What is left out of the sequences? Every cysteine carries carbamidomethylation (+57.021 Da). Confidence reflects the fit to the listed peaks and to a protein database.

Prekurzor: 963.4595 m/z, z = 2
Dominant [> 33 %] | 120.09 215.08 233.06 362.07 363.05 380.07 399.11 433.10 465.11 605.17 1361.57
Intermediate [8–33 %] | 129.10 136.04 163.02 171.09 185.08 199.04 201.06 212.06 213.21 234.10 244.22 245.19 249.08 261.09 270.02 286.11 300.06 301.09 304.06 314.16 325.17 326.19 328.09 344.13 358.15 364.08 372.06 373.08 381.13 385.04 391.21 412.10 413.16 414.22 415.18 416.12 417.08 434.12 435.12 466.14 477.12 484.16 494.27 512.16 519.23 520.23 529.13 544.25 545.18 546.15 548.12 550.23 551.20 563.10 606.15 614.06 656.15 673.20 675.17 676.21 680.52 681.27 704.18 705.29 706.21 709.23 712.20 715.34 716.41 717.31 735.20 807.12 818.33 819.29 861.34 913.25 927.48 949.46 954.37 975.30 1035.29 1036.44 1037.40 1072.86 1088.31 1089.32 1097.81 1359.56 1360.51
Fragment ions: 120.09 Imm-F, 136.04 Imm-Y, 163.02 y2, 171.09 a2, 199.04 b2, 270.02 b3, 373.08 y4-H2O, 391.21 y4, 399.11 b4, 484.16 a5, 494.27 b5-H2O, 512.16 b5, 673.20 y7-H2O, 675.17 b6, 954.37 prec-H2O(2+), 975.30 b9, 1088.31 b10, 1089.32 b10 M+1
Leading candidate: VVAELYDQGIFDQGDLSG
Certainty: probable
Alternatives: nothing close
Modified residues: none
Elemental formula: C85H128N20O31
Intensity explained: 18%
Protein's organism: Drosophila melanogaster
Neutral mass: 1924.904 Da

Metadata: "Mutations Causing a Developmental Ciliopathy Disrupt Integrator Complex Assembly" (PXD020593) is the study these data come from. Species in the dataset: Drosophila melanogaster and Homo sapiens. Experimental condition: strain: S2. Protease used: trypsin. The instrument in this experiment was Orbitrap Fusion. Low-resolution MS/MS; allow 0.5 m/z on fragment masses.